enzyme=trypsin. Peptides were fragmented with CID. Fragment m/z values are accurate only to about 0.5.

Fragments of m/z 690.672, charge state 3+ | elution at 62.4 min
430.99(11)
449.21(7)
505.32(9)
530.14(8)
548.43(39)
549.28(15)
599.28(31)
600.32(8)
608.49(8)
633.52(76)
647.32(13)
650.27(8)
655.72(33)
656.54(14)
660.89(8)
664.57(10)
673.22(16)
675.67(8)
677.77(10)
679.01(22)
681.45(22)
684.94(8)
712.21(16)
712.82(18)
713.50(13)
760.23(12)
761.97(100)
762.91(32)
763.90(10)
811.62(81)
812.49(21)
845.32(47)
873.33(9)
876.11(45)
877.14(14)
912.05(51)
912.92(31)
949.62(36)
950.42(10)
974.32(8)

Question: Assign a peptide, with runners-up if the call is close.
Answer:
1. GDFEVVLITSDRDEEAFK | very strong, 99%

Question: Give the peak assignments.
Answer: b4 at 449.21, y8 2+ at 505.32, b5-H2O at 530.14, b5 or y9 2+ at 548.43, y10 2+ at 599.28, y16 3+ at 633.52, b6 at 647.32, y11 2+ at 655.72, parent-H2O 3+ at 684.94, y12 2+ at 712.82, b7 at 760.23, y13 2+ at 761.97, y14 2+ at 811.62, b8 at 873.33, y15 2+ at 876.11, y16 2+ at 949.62

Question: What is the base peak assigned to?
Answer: m/z 761.97 is due to y13 2+, that is, the last 13 residues (VLITSDRDEEAFK), charge 2+.

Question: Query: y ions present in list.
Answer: y8, y10, y11, y12, y13, y14, y15 and y16.

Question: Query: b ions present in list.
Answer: b4, b6, b7 and b8.

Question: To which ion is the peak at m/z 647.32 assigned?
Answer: The peak at m/z 647.32 is assigned to b6, which represents the first 6 residues (GDFEVV), charge 1+.